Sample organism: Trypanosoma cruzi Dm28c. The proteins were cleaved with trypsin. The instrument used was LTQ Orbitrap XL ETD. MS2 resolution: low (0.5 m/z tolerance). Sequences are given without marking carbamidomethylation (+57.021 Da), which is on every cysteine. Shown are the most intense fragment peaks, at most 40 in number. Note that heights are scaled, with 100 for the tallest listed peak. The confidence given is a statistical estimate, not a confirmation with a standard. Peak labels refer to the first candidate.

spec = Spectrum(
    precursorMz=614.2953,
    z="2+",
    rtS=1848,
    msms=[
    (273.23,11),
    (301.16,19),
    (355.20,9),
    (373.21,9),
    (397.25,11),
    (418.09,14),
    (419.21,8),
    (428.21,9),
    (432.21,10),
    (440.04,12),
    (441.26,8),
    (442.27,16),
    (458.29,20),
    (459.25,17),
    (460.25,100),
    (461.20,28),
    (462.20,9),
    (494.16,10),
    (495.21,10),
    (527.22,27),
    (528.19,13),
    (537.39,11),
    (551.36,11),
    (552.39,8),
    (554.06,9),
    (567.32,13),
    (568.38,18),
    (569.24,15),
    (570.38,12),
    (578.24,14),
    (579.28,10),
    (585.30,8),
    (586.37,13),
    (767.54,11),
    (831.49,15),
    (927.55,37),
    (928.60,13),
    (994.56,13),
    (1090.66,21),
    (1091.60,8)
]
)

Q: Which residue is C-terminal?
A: Lysine, written K.

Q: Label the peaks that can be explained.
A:
mz,ion
273.23,a2+
301.16,b2+
397.25,y3+
461.20,b3+
462.20,b3+ M+1
567.32,y5+
767.54,y7+
831.49,b7+
927.55,y8+
928.60,y8+ M+1
994.56,b8+
1090.66,y9+
1091.60,y9+ M+1

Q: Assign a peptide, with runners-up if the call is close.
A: HYCSLGIYSK
Match probability: 0.99

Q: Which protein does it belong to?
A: Pyruvate, phosphate dikinase (C3747_44g137, A0A2V2WXN9), residues 813 to 822 (not unique: other genes encoding it, 3).

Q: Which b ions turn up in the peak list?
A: b2, b3, b7 and b8.

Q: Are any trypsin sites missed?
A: None present.